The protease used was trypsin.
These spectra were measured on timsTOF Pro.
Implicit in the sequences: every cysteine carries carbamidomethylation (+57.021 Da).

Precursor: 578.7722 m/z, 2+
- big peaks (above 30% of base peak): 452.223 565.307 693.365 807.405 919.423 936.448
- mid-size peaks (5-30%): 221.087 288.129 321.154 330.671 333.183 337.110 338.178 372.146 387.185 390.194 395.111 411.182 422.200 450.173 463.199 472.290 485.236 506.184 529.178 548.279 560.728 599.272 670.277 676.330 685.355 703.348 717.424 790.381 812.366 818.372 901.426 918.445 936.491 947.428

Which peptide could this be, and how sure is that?
GYENQLNYR (prob. 0.99)

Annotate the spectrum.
[(321.15, "y2-NH3+"), (338.18, "y2+"), (452.22, "y3+"), (485.24, "internal ENQL"), (548.28, "y4-NH3+"), (565.31, "y4+"), (693.37, "y5+"), (790.38, "y6-NH3+"), (807.41, "y6+"), (918.45, "y7-H2O+"), (919.42, "y7-NH3+"), (936.45, "y7+")]

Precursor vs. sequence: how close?
The m/z should be 578.7727 in theory, so the error is -0.9 ppm.

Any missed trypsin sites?
No.

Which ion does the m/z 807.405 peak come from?
It is y6+ at m/z 807.405: the last 6 residues (NQLNYR), charge 1+.